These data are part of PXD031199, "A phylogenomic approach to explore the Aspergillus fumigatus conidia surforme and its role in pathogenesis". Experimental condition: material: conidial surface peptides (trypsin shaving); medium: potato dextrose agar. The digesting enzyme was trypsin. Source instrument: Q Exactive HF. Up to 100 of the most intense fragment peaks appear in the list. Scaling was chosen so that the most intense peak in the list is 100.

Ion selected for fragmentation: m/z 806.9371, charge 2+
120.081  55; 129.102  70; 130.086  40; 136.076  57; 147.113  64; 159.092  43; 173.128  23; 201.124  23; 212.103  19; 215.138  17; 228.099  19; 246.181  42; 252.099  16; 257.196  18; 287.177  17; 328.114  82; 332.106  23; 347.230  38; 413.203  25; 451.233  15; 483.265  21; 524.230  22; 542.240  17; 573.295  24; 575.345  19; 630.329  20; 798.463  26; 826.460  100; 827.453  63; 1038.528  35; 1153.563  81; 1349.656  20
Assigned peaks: 826.46 b7, 328.11 internal PDD, 1153.56 b10, 129.10 y1-H2O, 147.11 y1, 120.08 Imm-F, 246.18 y2, 130.09 y1-NH3, 347.23 y3, 1038.53 b9, 798.46 a7, 201.12 internal TV, 173.13 internal TV-CO, 483.27 b4, 630.33 b5, 228.10 b2, 575.35 y5, 215.14 internal IT
Possible sequences:
* (ac)-ANVRFPVPDDITVK [confident]
Formula: C73H117N19O22 | Monoisotopic mass: 1611.8621 Da | Bonds covered: 9 of 13 | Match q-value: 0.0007 | Neutral mass: 1611.860 Da